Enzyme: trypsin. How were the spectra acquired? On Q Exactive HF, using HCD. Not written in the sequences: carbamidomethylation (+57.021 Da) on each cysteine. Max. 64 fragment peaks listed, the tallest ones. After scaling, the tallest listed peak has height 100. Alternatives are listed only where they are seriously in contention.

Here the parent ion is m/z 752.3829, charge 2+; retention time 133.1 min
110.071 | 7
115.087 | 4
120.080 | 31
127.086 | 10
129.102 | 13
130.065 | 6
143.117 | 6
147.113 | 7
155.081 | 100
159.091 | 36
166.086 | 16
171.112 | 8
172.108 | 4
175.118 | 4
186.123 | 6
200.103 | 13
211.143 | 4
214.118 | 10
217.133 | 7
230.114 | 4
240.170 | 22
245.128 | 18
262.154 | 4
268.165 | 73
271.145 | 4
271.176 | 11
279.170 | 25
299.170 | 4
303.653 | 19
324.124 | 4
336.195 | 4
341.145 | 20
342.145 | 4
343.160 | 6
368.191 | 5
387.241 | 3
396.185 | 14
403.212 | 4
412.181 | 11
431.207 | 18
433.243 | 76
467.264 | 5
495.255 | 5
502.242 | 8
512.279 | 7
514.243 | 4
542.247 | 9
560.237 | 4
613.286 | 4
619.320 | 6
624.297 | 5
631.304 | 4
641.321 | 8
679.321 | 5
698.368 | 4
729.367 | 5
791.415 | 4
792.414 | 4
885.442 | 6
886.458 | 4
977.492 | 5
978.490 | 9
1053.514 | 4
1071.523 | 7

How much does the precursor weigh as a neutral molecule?
Take the m/z, subtract 1.00728, multiply what remains by 2, and you get 1502.751 Da.

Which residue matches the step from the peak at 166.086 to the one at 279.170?
The gap is 113.084, which matches leucine or isoleucine (L/I), residue mass 113.084.

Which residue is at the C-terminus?
Phenylalanine (F)

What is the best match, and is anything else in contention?
1) AAGVNVEPFWPGLF | 0.99

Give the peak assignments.
115.087 → a2
120.080 → imm. F
159.091 → imm. W
166.086 → y1
172.108 → a3
200.103 → b3
268.165 → int. PGL
271.176 → a4
279.170 → y2
299.170 → b4
336.195 → y3
343.160 → int. NVE
396.185 → b5-NH3
431.207 → int. PFW
433.243 → y4
495.255 → b6-NH3
512.279 → b6
619.320 → y5
624.297 → b7-NH3
641.321 → b7
698.368 → int. PFWPGL
885.442 → b9
1053.514 → b10-H2O
1071.523 → b10

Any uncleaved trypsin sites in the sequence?
Zero.